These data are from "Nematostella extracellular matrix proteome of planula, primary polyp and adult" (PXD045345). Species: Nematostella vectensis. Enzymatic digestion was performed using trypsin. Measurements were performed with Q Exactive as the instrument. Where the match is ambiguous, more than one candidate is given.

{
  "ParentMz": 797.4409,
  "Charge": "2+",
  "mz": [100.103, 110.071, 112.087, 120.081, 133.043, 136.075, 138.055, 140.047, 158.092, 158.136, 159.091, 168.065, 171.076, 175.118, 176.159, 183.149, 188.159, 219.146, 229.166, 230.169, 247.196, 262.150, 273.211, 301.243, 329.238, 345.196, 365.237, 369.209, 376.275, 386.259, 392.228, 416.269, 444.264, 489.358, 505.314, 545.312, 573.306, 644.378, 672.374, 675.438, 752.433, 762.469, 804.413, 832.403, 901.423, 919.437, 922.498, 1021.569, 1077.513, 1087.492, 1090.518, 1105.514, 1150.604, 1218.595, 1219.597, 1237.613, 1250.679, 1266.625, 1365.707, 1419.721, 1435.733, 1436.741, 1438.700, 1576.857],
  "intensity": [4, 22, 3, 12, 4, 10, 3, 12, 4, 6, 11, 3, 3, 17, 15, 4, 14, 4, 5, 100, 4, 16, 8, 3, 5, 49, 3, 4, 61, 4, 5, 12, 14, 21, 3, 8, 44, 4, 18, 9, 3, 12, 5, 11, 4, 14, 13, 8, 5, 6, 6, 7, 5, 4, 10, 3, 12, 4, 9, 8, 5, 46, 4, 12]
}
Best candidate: [TMT6plex]-DVEVC[Carbamidomethyl]SWLK[TMT6plex]
Est. probability: 99%
Modified residues: a TMT 6/10/11-plex tag on the N-terminus, carbamidomethylation on C5 and a TMT 6/10/11-plex tag on K9
Theoretical neutral mass: 1592.8638 Da
Matched intensity: 58%
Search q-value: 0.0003
From protein: DNA polymerase V (NEMVEDRAFT_v1g240401, A7RSJ5)
Location: 143-151
Protein's organism: Nematostella vectensis
Neutral mass: 1592.867 Da
Residues whose order the peaks leave open: none
What each peak is: 133.043 Imm-C(cam), 159.091 Imm-W, 230.169 cleaved tag, 345.196 b1, 376.275 y1, 416.269 a2, 444.264 b2, 489.358 y2, 545.312 a3, 573.306 b3, 644.378 a4, 672.374 b4, 675.438 y3, 762.469 y4, 804.413 a5, 832.403 b5, 901.423 b6-H2O, 919.437 b6, 922.498 y5, 1021.569 y6, 1077.513 a7, 1105.514 b7, 1150.604 y7, 1218.595 b8